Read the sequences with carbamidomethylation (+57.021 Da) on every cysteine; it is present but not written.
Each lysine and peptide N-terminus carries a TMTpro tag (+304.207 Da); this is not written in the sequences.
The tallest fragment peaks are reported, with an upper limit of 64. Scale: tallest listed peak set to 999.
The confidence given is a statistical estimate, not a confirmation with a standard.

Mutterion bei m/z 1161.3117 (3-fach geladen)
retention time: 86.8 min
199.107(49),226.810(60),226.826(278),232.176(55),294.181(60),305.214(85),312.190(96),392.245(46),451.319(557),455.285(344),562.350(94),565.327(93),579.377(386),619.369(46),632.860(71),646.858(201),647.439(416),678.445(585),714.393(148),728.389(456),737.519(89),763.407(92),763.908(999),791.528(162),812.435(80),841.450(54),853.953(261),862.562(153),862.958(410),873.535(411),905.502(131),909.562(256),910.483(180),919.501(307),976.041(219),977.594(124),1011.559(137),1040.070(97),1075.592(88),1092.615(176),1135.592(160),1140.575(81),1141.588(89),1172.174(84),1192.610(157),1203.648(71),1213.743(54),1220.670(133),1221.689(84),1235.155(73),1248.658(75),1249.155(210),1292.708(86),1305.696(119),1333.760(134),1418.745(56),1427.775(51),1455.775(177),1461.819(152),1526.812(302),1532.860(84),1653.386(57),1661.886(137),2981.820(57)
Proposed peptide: SLNFATSDNRPLYVIASDGGLLPEPVK (fairly confident)
Modifications: only the fixed ones
Chemical formula: C145[13C]14H255N35[15N]4O47
Calculated mass: 3480.9114 Da
Precursor mass error: +0.5 ppm
Explained intensity: 19%
Order not shown by the fragments: L2-N3, F4-D8, N9-D18, G19-L21, P23-E24, P25-V26
Annotation:
451.319	y1
647.439	y3
873.535	y5
1213.743	y9
392.245	b1
619.369	b3
1140.575	b8
1248.658	b21 2+
1220.670	y20-NH3 2+
305.214	tag ion
1249.155	b21 2+ isotope
Likely co-fragmented peptide: KGNGYYYAPTLLAGALQDDAIVQK (3+, m/z 1161.32): y2 579.377, y3 678.445, y4 791.528, y5 862.562, y6 977.594, y7 1092.615, y9 1333.760, y11 1461.819, y12 1532.860

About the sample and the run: The enzyme used for digestion was trypsin. Instrument used: Orbitrap Fusion Lumos.